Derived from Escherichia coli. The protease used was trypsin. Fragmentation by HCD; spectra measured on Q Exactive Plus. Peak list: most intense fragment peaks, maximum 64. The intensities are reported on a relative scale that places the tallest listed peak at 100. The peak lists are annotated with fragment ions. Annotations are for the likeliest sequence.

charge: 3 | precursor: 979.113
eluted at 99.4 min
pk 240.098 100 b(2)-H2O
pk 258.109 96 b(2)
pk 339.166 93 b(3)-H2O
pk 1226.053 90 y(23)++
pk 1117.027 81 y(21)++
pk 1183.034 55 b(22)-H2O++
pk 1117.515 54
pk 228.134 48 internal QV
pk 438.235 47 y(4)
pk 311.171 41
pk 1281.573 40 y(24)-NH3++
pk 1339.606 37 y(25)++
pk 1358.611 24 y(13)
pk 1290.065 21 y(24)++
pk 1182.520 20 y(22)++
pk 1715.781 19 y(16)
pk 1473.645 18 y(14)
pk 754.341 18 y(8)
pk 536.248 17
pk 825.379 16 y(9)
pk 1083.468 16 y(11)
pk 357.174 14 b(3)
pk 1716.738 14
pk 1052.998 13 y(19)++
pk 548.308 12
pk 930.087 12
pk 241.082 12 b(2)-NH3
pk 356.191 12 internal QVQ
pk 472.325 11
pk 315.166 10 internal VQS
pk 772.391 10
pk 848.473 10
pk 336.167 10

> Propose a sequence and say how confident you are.
1. EQVQSMGAEFLELDFKEEAGSGDGYAK [99%]

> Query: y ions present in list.
y4, y8, y9, y11, y13, y14, y16, y19, y21, y22, y23, y24 and y25.

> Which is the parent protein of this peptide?
NAD(P) transhydrogenase subunit alpha (pntA, P07001), residues 202 to 228.

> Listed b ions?
b2 and b3.

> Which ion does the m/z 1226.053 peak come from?
Identity of m/z 1226.053: y(23)++ - the last 23 residues (SMGAEFLELDFKEEAGSGDGYAK), charge 2+.